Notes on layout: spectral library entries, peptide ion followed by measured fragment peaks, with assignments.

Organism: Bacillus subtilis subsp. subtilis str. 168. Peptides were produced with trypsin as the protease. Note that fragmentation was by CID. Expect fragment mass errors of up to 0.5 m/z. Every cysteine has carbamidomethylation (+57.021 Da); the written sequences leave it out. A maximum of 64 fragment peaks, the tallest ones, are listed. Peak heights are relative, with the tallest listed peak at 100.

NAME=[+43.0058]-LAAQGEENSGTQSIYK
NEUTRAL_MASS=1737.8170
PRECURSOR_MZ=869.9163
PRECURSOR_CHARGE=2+
# m/z | abundance | label
299.12 | 5 | b3
310.18 | 11 | y2
423.27 | 6 | y3
427.19 | 4 | b4
477.38 | 4 | 
484.30 | 4 | b5
510.31 | 28 | y4
558.26 | 4 | 
559.22 | 4 | 
576.19 | 4 | 
586.33 | 5 | 
613.36 | 7 | b6
624.48 | 6 | 
638.50 | 7 | y5
700.40 | 4 | 
711.90 | 5 | 
720.93 | 12 | y13++
739.52 | 6 | y6
741.47 | 4 | 
742.41 | 4 | 
747.54 | 6 | 
753.73 | 4 | 
756.40 | 13 | y14++
774.90 | 5 | 
783.26 | 28 | 
791.88 | 73 | y15++
792.52 | 6 | 
796.37 | 26 | y7
805.52 | 6 | 
808.32 | 13 | 
809.52 | 13 | 
826.46 | 100 | 
827.51 | 31 | 
834.46 | 4 | 
838.86 | 5 | 
839.79 | 17 | 
848.29 | 21 | 
851.83 | 22 | 
852.48 | 65 | 
853.50 | 16 | 
860.86 | 5 | 
883.61 | 11 | y8
943.47 | 25 | b9
979.61 | 4 | y9-H2O
980.50 | 5 | y9-NH3
997.64 | 28 | y9
1073.54 | 7 | a11
1083.64 | 5 | b11-H2O
1101.72 | 5 | b11
1126.61 | 19 | y10
1211.59 | 8 | b12-H2O
1229.69 | 12 | b12
1255.68 | 8 | y11
1294.76 | 7 | y12-H2O
1295.72 | 6 | 
1312.62 | 26 | y12
1313.74 | 4 | y12 iso1
1316.81 | 10 | b13
1393.89 | 4 | 
1411.68 | 18 | b14-H2O
1422.88 | 5 | y13-H2O
1440.75 | 9 | y13
1582.88 | 4 | y15
1592.89 | 10 | b15
Confidence: very likely

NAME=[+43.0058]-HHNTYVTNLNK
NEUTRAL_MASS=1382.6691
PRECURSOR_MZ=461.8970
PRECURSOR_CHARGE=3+
# m/z | abundance | label
136.07 | 7 | imm. Y
235.72 | 4 | 
244.28 | 4 | 
258.26 | 7 | 
267.11 | 23 | b4++
295.33 | 10 | y5++
312.84 | 7 | 
317.18 | 6 | 
318.22 | 6 | 
325.94 | 32 | 
326.96 | 9 | 
334.69 | 36 | 
335.91 | 4 | 
339.85 | 39 | b5-H2O++
344.89 | 18 | y6++
348.64 | 30 | b5++
349.27 | 4 | 
374.38 | 5 | y3
375.61 | 6 | 
384.35 | 17 | 
389.34 | 11 | b6-H2O++
397.39 | 3 | 
398.34 | 29 | b6++
409.67 | 3 | 
417.24 | 3 | 
426.59 | 7 | 
429.72 | 3 | 
436.02 | 4 | 
439.56 | 12 | 
440.23 | 12 | 
441.66 | 26 | 
443.54 | 4 | 
444.32 | 10 | 
445.15 | 5 | 
447.64 | 14 | 
448.84 | 9 | 
450.31 | 68 | 
452.84 | 11 | 
453.88 | 4 | 
488.31 | 17 | y4
489.33 | 4 | y4 iso1
497.61 | 3 | 
505.93 | 4 | b8++
515.14 | 10 | 
516.19 | 6 | 
533.26 | 20 | b4
534.32 | 5 | b4 iso1
553.93 | 3 | 
562.38 | 3 | b9++
589.37 | 100 | y5
590.36 | 17 | y5 iso1
602.60 | 6 | 
619.65 | 15 | b10++
678.41 | 7 | 
679.36 | 10 | 
688.44 | 92 | y6
689.56 | 16 | y6 iso1
696.30 | 30 | b5
697.30 | 7 | b5 iso1
704.52 | 4 | 
775.47 | 4 | 
778.52 | 6 | 
795.44 | 5 | b6
851.47 | 7 | y7
Confidence: very likely